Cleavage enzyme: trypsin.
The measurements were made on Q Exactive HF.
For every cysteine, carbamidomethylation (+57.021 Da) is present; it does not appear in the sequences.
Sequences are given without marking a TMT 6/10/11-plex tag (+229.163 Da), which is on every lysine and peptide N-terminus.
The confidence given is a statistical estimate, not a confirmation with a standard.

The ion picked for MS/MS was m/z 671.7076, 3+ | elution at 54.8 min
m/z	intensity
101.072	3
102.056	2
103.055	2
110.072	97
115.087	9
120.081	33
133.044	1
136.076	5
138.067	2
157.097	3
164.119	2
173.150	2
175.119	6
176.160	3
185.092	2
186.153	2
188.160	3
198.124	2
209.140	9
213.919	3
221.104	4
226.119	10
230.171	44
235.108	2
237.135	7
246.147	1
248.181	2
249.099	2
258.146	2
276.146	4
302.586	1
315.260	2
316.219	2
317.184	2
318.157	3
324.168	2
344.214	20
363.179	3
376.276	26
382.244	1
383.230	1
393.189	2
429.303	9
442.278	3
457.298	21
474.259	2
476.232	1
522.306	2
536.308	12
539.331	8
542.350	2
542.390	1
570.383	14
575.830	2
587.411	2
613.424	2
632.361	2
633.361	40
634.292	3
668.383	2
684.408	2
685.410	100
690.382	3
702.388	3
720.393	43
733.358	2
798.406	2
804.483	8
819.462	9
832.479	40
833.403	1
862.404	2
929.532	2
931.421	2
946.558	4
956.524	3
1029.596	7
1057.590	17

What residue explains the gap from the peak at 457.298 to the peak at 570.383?
The step is 113.085; leucine or isoleucine (L/I) has residue mass 113.084 and matches it.

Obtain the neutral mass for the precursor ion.
A neutral mass of 2012.101 Da follows from (m/z − 1.00728) × 3.

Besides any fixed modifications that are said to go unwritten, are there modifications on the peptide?
No, there is none to report.

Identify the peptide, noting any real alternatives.
1. NILDFPQHVSPCK (very strong)

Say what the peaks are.
101.072 imm Q
110.072 imm H
120.081 imm F
133.044 imm C(cam)
157.097 internal SP-CO
185.092 internal SP
198.124 internal PQ-CO
209.140 internal HV-CO
226.119 internal PQ
230.171 whole tag
237.135 internal HV
316.219 a(1)
317.184 y(3)++
324.168 internal HVS
344.214 b(1)
363.179 internal PQH
376.276 y(1)
429.303 a(2)
457.298 b(2)
536.308 y(2)
542.390 a(3)
570.383 b(3)
633.361 y(3)
668.383 b(4)-NH3
685.410 b(4)
702.388 y(4)-H2O
720.393 y(4)
804.483 a(5)
819.462 y(5)
832.479 b(5)
929.532 b(6)
956.524 y(6)
1029.596 a(7)
1057.590 b(7)